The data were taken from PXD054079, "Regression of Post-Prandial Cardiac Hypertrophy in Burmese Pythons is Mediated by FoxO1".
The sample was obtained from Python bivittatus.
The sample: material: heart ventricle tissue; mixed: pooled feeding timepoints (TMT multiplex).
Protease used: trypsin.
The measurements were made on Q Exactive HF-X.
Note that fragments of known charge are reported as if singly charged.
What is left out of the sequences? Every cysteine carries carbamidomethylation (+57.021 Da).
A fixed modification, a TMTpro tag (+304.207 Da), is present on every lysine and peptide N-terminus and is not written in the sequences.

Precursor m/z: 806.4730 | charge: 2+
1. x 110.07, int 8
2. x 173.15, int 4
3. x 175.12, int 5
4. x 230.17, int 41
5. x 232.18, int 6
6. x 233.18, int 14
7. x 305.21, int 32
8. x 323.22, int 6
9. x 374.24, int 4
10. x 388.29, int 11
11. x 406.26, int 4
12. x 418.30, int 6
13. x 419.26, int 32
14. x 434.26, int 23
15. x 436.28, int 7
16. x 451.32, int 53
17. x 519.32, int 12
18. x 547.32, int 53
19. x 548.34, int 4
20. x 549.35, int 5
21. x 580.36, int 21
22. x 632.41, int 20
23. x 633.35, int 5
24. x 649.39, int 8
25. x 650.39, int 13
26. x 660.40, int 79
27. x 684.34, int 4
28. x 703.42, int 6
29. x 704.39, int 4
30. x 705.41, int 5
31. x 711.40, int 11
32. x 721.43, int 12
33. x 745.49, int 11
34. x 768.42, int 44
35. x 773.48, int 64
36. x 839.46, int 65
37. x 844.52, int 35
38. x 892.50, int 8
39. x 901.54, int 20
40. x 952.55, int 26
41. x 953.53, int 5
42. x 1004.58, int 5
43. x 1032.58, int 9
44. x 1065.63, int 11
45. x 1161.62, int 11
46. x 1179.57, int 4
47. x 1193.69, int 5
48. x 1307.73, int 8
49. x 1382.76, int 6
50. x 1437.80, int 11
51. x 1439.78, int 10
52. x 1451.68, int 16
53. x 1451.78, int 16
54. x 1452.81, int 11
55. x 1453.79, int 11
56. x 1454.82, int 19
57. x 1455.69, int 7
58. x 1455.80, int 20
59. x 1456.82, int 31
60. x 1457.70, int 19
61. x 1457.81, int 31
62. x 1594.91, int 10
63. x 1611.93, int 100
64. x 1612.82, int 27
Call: NQLIAGMEK
Confidence: near certain
Modified residues: only the fixed ones | Formula: C58[13C]14H124N14[15N]4O20S | Error: +0.2 ppm | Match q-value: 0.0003 | Source protein: peptidylprolyl isomerase (FKBP9, A0A9F2QZL5) | Position in protein: 100-108 | Precursor neutral mass: 1610.931 Da
What each peak is: 305.21 tag ion; 419.26 b1; 451.32 y1; 519.32 a2; 547.32 b2; 580.36 y2; 632.41 a3; 660.40 b3; 711.40 y3; 745.49 a4; 768.42 y4; 773.48 b4; 839.46 y5; 844.52 b5; 901.54 b6; 952.55 y6; 1032.58 b7; 1065.63 y7; 1161.62 b8; 1193.69 y8